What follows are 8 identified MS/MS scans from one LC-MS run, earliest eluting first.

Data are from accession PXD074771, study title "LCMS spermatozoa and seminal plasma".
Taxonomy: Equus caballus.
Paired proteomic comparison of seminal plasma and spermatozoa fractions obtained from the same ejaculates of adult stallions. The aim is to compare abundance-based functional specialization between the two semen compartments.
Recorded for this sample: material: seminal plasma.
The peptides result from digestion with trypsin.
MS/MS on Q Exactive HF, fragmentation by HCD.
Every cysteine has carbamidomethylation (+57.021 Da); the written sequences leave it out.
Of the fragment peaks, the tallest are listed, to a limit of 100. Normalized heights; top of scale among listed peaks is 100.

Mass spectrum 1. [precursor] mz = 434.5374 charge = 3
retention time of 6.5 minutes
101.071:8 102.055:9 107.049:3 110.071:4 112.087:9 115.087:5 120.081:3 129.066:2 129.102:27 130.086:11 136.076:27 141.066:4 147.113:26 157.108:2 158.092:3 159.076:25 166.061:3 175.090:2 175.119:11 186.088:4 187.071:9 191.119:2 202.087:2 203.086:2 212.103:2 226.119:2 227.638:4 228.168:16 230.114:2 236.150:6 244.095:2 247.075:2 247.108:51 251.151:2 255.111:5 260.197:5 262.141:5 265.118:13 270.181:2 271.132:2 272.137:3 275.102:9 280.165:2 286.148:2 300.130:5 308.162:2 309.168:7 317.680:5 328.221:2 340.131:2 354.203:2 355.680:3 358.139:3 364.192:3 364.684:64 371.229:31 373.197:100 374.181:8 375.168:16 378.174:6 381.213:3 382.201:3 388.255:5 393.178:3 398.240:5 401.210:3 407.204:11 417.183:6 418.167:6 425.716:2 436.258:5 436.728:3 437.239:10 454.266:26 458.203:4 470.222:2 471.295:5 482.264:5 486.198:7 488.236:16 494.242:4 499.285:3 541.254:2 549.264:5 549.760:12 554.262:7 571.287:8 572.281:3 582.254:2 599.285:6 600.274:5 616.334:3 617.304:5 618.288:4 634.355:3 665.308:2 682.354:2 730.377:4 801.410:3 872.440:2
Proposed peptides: {"DAQDAANKPEDK": "99%"}
Ions assigned: 101.071 [imm. Q] | 102.055 [imm. E] | 129.102 [y1-18] | 130.086 [y1-17] | 147.113 [y1] | 159.076 [a2] | 187.071 [b2] | 262.141 [y2] | 401.210 [y7^2] | 436.728 [y8^2] | 470.222 [y4-18] | 488.236 [y4] | 494.242 [y9^2] | 549.264 [y10-18^2] | 549.760 [y10-17^2] | 616.334 [y5] | 730.377 [y6] | 801.410 [y7] | 872.440 [y8]

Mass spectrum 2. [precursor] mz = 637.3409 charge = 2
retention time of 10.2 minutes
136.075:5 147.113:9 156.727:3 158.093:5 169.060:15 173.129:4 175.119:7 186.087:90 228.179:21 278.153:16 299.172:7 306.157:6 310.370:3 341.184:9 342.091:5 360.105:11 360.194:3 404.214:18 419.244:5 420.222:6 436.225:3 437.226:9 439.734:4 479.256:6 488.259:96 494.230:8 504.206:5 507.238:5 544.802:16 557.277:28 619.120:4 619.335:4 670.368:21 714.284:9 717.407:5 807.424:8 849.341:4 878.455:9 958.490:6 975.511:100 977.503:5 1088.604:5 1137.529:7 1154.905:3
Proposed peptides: {"GQIPAHLHGSTR": "99%"}
Ions assigned: 158.093 [a2] | 169.060 [b2-17] | 175.119 [y1] | 186.087 [b2] | 299.172 [b3] | 306.157 [int. PAH] | 404.214 [y7^2] | 420.222 [y4] | 439.734 [y8^2] | 479.256 [y9-18^2] | 488.259 [y9^2] | 544.802 [y10^2] | 557.277 [y5] | 670.368 [y6] | 717.407 [b7] | 807.424 [y7] | 878.455 [y8] | 958.490 [y9-17] | 975.511 [y9] | 1088.604 [y10]

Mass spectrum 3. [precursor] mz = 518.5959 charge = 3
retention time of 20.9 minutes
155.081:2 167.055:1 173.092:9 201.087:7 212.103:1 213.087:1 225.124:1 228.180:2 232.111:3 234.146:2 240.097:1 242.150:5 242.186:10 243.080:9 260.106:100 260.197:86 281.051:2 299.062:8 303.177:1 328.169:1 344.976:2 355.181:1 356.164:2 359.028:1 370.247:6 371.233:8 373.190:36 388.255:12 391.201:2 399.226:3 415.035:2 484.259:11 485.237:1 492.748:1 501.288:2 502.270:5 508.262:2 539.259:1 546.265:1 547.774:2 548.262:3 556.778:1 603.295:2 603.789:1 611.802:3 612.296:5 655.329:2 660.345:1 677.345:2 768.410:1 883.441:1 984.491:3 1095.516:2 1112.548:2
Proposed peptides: {"AELQQTDLFHHSK": "90%"}
Ions assigned: 173.092 [a2] | 201.087 [b2] | 234.146 [y2] | 328.169 [y5^2] | 492.748 [y8^2] | 508.262 [y4] | 547.774 [y9-18^2] | 548.262 [y9-17^2] | 556.778 [y9^2] | 611.802 [y10-18^2] | 612.296 [y10-17^2] | 655.329 [y5] | 677.345 [y11^2] | 768.410 [y6] | 883.441 [y7] | 984.491 [y8] | 1095.516 [y9-17] | 1112.548 [y9]

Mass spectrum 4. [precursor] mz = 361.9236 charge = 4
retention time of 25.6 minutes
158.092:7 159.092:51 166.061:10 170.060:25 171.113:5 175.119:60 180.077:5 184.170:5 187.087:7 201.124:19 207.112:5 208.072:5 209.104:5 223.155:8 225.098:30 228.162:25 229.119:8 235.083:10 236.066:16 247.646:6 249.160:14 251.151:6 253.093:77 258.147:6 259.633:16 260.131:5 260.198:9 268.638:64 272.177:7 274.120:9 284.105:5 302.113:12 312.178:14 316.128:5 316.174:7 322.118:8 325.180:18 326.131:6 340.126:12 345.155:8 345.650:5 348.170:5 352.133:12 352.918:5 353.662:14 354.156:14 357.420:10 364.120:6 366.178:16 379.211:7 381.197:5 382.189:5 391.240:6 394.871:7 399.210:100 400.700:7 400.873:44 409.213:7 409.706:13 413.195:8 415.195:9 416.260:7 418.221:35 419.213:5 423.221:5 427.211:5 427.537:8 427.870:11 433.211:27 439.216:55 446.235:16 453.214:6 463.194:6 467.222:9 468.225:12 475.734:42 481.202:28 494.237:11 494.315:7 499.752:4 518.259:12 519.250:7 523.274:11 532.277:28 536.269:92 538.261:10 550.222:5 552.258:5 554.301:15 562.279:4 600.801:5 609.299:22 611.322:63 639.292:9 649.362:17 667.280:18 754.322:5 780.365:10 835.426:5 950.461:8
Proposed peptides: {"[Acetyl]-SDHIDWLHSHR": "99%"}
Ions assigned: 158.092 [y1-17] | 159.092 [imm. W] | 175.119 [y1] | 201.124 [int. ID-28] | 223.155 [int. HI-28] | 225.098 [int. HS] | 229.119 [int. ID] | 251.151 [int. HI] | 253.093 [int. DH] | 259.633 [y4-18^2] | 268.638 [y4^2] | 274.120 [int. DW-28] | 302.113 [int. DW] | 312.178 [y2] | 316.174 [y5-18^2] | 325.180 [y5^2] | 357.420 [precursor-18^4] | 366.178 [int. DHI] | 381.197 [y3-18] | 399.210 [y3] | 400.873 [y9^3] | 409.213 [y6-18^2] | 409.706 [y6-17^2] | 415.195 [int. IDW] | 418.221 [y6^2] | 439.216 [y10^3] | 467.222 [y7-17^2] | 475.734 [y7^2] | 481.202 [int. DHID] | 518.259 [y4-18] | 523.274 [y8-18^2] | 532.277 [y8^2] | 536.269 [y4] | 552.258 [int. HIDW] | 600.801 [y9^2] | 835.426 [y6] | 950.461 [y7]

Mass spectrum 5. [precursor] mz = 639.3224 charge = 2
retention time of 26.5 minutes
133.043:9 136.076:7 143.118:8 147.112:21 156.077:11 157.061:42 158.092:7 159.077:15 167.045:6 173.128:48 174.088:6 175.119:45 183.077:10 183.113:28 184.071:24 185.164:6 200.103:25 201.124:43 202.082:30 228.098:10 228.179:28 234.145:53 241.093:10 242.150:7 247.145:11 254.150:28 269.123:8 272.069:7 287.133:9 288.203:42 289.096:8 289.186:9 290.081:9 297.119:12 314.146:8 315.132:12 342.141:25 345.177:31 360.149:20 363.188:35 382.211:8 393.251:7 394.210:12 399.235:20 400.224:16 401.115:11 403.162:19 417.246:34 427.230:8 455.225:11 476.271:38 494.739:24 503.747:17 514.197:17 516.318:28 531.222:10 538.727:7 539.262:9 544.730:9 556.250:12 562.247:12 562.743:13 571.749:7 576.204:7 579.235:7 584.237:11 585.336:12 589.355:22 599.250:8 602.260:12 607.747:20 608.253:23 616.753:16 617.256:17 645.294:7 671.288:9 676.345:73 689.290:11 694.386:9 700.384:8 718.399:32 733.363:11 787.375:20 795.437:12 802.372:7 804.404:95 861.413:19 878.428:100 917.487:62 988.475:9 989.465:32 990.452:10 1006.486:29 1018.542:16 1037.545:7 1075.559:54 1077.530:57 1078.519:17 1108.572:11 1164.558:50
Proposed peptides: {"LSAQCELIESK": "99%"}
Ions assigned: 133.043 [imm. C(cam)] | 147.112 [y1] | 173.128 [a2] | 183.113 [b2-18] | 201.124 [b2] | 234.145 [y2] | 254.150 [b3-18] | 269.123 [int. SAQ-18] | 287.133 [int. SAQ] | 345.177 [y3-18] | 363.188 [y3] | 382.211 [b4-18] | 400.224 [b4] | 403.162 [int. CEL] | 476.271 [y4] | 494.739 [y8-18^2] | 503.747 [y8^2] | 531.222 [int. QCEL] | 539.262 [y9^2] | 589.355 [y5] | 671.288 [b6-18] | 689.290 [b6] | 700.384 [y6-18] | 718.399 [y6] | 802.372 [b7] | 878.428 [y7] | 988.475 [y8-18] | 989.465 [y8-17] | 1006.486 [y8] | 1077.530 [y9] | 1164.558 [y10]

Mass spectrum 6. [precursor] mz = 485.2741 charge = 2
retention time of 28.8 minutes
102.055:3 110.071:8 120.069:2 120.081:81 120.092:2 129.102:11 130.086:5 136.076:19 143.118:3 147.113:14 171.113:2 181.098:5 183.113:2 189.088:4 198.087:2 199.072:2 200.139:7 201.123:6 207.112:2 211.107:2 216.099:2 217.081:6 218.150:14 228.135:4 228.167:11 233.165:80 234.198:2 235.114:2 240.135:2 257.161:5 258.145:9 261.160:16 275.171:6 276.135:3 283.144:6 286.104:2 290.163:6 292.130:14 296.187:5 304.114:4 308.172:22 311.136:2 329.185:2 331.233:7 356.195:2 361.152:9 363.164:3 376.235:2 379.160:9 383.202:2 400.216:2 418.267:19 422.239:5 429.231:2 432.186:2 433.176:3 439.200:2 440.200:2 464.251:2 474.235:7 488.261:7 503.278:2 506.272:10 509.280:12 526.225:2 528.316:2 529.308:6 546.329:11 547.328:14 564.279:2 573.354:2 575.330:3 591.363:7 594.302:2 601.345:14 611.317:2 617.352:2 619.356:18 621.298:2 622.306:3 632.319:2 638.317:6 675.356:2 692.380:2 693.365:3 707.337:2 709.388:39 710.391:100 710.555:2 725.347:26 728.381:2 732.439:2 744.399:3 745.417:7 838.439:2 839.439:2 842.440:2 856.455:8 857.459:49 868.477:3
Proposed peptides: {"LFYQSIAK": "99%"}
Ions assigned: 120.081 [imm. F] | 129.102 [y1-18] | 130.086 [y1-17] | 136.076 [imm. Y] | 147.113 [y1] | 200.139 [y2-18] | 201.123 [y2-17] | 218.150 [y2] | 233.165 [a2] | 261.160 [b2] | 331.233 [y3] | 361.152 [int. YQS-18] | 379.160 [int. YQS] | 400.216 [int. QSIA] | 418.267 [y4] | 439.200 [int. FYQ] | 528.316 [y5-18] | 546.329 [y5] | 621.298 [b5-18] | 709.388 [y6] | 838.439 [y7-18] | 839.439 [y7-17] | 856.455 [y7]
Another precursor seems to contribute: GIHPTIISESFQK, 3+, precursor 486.27. Ions: 171.113 [b2] | 275.171 [y2] | 308.172 [b3] | 422.239 [y3] | 506.272 [b5] | 619.356 [b6] | 638.317 [y5] | 725.347 [y6] | 732.439 [b7]

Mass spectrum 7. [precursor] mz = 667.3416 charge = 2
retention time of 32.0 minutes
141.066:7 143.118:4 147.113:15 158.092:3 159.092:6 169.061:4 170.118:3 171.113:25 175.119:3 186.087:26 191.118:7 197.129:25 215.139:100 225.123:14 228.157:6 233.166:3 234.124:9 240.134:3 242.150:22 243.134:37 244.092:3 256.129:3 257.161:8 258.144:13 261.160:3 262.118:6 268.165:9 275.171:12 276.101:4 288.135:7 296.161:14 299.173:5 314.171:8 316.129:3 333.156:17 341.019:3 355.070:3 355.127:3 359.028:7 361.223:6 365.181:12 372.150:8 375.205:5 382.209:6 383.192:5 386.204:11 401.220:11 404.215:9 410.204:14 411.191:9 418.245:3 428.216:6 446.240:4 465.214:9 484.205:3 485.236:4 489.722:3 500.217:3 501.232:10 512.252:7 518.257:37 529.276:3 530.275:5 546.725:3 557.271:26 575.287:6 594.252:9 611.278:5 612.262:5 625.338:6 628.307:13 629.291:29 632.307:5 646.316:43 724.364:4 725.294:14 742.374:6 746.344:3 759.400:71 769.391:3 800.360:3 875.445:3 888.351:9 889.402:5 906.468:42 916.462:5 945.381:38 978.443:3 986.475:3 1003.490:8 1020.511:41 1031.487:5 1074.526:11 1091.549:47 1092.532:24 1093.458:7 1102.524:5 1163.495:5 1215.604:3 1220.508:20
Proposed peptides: {"ELANFLQNEQK": "99%"}
Ions assigned: 147.113 [y1] | 158.092 [int. AN-28] | 186.087 [int. AN] | 215.139 [a2] | 225.123 [b2-18] | 233.166 [int. FL-28] | 234.124 [int. NF-28] | 242.150 [int. LQ] | 243.134 [b2] | 244.092 [int. NE] | 257.161 [y2-18] | 258.144 [y2-17] | 261.160 [int. FL] | 262.118 [int. NF] | 275.171 [y2] | 296.161 [b3-18] | 299.173 [int. LAN] | 314.171 [b3] | 333.156 [int. ANF] | 372.150 [int. QNE] | 375.205 [int. NFL] | 386.204 [y3-18] | 404.215 [y3] | 410.204 [b4-18] | 411.191 [b4-17] | 428.216 [b4] | 446.240 [int. LANF] | 485.236 [int. LQNE] | 501.232 [y4-17] | 518.257 [y4] | 557.271 [b5-18] | 575.287 [b5] | 628.307 [y5-18] | 629.291 [y5-17] | 646.316 [y5] | 742.374 [y6-17] | 759.400 [y6] | 906.468 [y7] | 1003.490 [y8-17] | 1020.511 [y8] | 1074.526 [y9-17] | 1091.549 [y9]

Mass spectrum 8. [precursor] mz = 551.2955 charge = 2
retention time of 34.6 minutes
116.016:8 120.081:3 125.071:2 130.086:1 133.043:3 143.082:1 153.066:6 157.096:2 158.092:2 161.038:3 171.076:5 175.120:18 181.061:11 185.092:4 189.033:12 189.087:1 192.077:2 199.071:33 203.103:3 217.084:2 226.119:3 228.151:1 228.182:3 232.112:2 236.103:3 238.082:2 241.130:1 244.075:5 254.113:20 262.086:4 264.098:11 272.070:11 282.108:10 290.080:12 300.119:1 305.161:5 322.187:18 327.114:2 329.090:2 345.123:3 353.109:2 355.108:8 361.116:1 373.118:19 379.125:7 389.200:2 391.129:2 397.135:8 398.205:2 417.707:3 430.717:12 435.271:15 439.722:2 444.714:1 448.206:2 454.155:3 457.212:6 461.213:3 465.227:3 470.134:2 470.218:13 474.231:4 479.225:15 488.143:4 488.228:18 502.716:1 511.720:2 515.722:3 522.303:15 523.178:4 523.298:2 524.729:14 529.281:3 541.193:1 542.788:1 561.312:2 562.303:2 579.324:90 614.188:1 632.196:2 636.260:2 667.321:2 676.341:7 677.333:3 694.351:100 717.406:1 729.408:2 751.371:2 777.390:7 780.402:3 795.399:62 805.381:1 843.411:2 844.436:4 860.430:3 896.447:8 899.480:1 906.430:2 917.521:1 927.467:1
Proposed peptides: {"TRDFFLFR": "90%"}
Ions assigned: 120.081 [imm. F] | 158.092 [y1-17] | 175.120 [y1] | 241.130 [b2-17] | 305.161 [y2-17] | 322.187 [y2] | 435.271 [y3] | 542.788 [precursor-17^2] | 667.321 [b5] | 729.408 [y5] | 780.402 [b6] | 844.436 [y6] | 899.480 [a7] | 927.467 [b7]